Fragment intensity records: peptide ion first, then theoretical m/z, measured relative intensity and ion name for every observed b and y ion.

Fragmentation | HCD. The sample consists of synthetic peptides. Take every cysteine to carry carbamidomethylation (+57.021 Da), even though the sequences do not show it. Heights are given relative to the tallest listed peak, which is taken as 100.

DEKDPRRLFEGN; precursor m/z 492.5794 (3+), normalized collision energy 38
[
* 133.061 : 5 "y1"
* 190.082 : 2 "y2"
* 245.077 : 3 "b2"
* 373.172 : 10 "b3"
* 488.199 : 33 "b4"
* 494.770 : 100 "y8²⁺"
* 735.378 : 1 "y6"
]

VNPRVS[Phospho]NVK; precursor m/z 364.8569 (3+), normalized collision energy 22
[
* 147.113 : 7 "y1"
* 214.119 : 18 "b2"
* 360.224 : 1 "y3"
* 440.226 : 100 "y7²⁺"
* 497.247 : 35 "y8²⁺"
* 527.223 : 1 "y4"
* 733.339 : 3 "b6"
* 847.382 : 1 "b7"
]

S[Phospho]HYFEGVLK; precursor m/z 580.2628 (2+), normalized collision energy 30
[
* 147.113 : 100 "y1"
* 260.197 : 58 "y2"
* 305.065 : 39 "b2"
* 359.265 : 5 "y3"
* 416.287 : 23 "y4"
* 468.128 : 13 "b3"
* 496.764 : 20 "y8²⁺"
* 545.329 : 13 "y5"
* 692.398 : 62 "y6"
* 744.239 : 7 "b5"
* 801.260 : 13 "b6"
* 855.461 : 82 "y7"
* 900.329 : 19 "b7"
]

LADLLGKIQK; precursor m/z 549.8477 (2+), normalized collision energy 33
[
* 147.113 : 16 "y1"
* 185.128 : 33 "b2"
* 275.171 : 12 "y2"
* 300.155 : 100 "b3"
* 343.732 : 5 "y6²⁺"
* 388.255 : 16 "y3"
* 400.274 : 9 "y7²⁺"
* 413.239 : 24 "b4"
* 457.787 : 21 "y8²⁺"
* 493.306 : 25 "y9²⁺"
* 516.350 : 8 "y4"
* 526.324 : 5 "b5"
* 573.372 : 85 "y5"
* 583.345 : 1 "b6"
* 686.456 : 65 "y6"
* 711.440 : 8 "b7"
* 799.540 : 24 "y7"
* 824.524 : 6 "b8"
* 914.567 : 50 "y8"
* 952.583 : 4 "b9"
* 985.604 : 20 "y9"
]

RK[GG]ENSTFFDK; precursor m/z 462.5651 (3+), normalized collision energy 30
[
* 147.113 : 28 "y1"
* 262.140 : 57 "y2"
* 264.648 : 8 "b3²⁺"
* 278.642 : 10 "y4²⁺"
* 321.670 : 6 "b4²⁺"
* 329.166 : 4 "y5²⁺"
* 365.186 : 12 "b5²⁺"
* 372.682 : 2 "y6²⁺"
* 399.246 : 4 "b2"
* 409.208 : 73 "y3"
* 528.289 : 32 "b3"
* 556.277 : 100 "y4"
* 642.332 : 32 "b4"
* 657.324 : 56 "y5"
* 729.364 : 9 "b5"
* 744.356 : 32 "y6"
* 830.411 : 5 "b6"
* 858.399 : 8 "y7"
]

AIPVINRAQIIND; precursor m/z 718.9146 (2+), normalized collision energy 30
[
* 134.045 : 11 "y1"
* 185.128 : 21 "b2"
* 248.088 : 100 "y2"
* 282.181 : 6 "b3"
* 361.172 : 28 "y3"
* 381.250 : 5 "b4"
* 474.256 : 9 "y4"
* 538.832 : 5 "b10²⁺"
* 602.314 : 5 "y5"
* 626.854 : 62 "y11²⁺"
* 764.478 : 6 "b7"
* 829.453 : 5 "y7"
* 835.515 : 6 "b8"
* 943.496 : 26 "y8"
* 963.573 : 19 "b9"
* 1056.580 : 47 "y9"
* 1076.657 : 30 "b10"
* 1155.648 : 15 "y10"
* 1189.742 : 23 "b11"
* 1252.701 : 59 "y11"
]

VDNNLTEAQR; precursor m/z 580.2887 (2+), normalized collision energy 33
[
* 175.119 : 21 "y1"
* 215.103 : 15 "b2"
* 303.178 : 7 "y2"
* 329.146 : 6 "b3"
* 374.215 : 24 "y3"
* 443.188 : 8 "b4"
* 503.257 : 30 "y4"
* 556.273 : 6 "b5"
* 604.305 : 100 "y5"
* 717.389 : 31 "y6"
* 831.432 : 16 "y7"
* 945.475 : 16 "y8"
* 1060.502 : 14 "y9"
]

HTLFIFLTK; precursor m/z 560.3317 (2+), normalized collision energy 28
[
* 147.113 : 43 "y1"
* 239.114 : 87 "b2"
* 248.160 : 70 "y2"
* 352.198 : 9 "b3"
* 361.245 : 22 "y3"
* 380.213 : 4 "b6²⁺"
* 499.266 : 13 "b4"
* 508.313 : 22 "y4"
* 612.350 : 35 "b5"
* 621.397 : 9 "y5"
* 759.419 : 48 "b6"
* 768.465 : 30 "y6"
* 872.503 : 22 "b7"
* 881.549 : 100 "y7"
* 973.551 : 9 "b8"
* 982.597 : 87 "y8"
]

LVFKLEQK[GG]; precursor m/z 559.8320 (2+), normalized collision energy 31
[
* 213.160 : 40 "b2"
* 261.156 : 30 "y1"
* 360.228 : 5 "b3"
* 389.214 : 11 "y2"
* 453.756 : 5 "y6²⁺"
* 488.323 : 3 "b4"
* 518.257 : 5 "y3"
* 601.407 : 9 "b5"
* 631.341 : 13 "y4"
* 730.450 : 14 "b6"
* 759.436 : 20 "y5"
* 858.508 : 13 "b7"
* 906.504 : 100 "y6"
* 1005.573 : 16 "y7"
]

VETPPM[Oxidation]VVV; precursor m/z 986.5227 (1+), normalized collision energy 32
[
* 229.118 : 3 "b2"
* 330.166 : 2 "b3"
* 427.219 : 2 "b4"
* 463.258 : 2 "y4"
* 560.311 : 13 "y5"
* 657.364 : 100 "y6"
* 671.307 : 4 "b6"
* 758.412 : 10 "y7"
* 770.375 : 9 "b7"
* 869.444 : 6 "b8"
* 887.454 : 30 "y8"
]

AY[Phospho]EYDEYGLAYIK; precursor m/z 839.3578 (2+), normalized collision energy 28
[
* 147.113 : 21 "y1"
* 260.197 : 20 "y2"
* 315.074 : 99 "b2"
* 423.260 : 27 "y3"
* 444.117 : 100 "b3"
* 494.297 : 26 "y4"
* 607.180 : 11 "b4"
* 607.381 : 4 "y5"
* 664.403 : 35 "y6"
* 722.207 : 12 "b5"
* 827.466 : 41 "y7"
* 956.509 : 24 "y8"
* 1071.334 : 4 "b8"
* 1071.536 : 53 "y9"
* 1234.599 : 43 "y10"
* 1363.642 : 40 "y11"
]

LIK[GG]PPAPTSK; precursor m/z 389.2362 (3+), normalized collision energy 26
[
* 147.113 : 4 "y1"
* 216.626 : 36 "y4²⁺"
* 227.175 : 15 "b2"
* 234.145 : 17 "y2"
* 235.160 : 4 "b3²⁺"
* 283.687 : 14 "b4²⁺"
* 300.671 : 2 "y6²⁺"
* 332.213 : 5 "b5²⁺"
* 335.193 : 13 "y3"
* 349.198 : 16 "y7²⁺"
* 367.732 : 3 "b6²⁺"
* 432.245 : 100 "y4"
* 469.313 : 18 "b3"
* 470.267 : 15 "y8²⁺"
* 503.282 : 12 "y5"
* 526.809 : 2 "y9²⁺"
* 566.366 : 6 "b4"
* 600.335 : 29 "y6"
* 697.388 : 20 "y7"
* 734.456 : 6 "b6"
]

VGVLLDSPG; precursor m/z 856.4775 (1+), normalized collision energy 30
[
* 157.097 : 9 "b2"
* 173.092 : 59 "y2"
* 256.166 : 100 "b3"
* 260.124 : 35 "y3"
* 369.250 : 69 "b4"
* 482.334 : 27 "b5"
* 597.361 : 22 "b6"
* 684.393 : 23 "b7"
]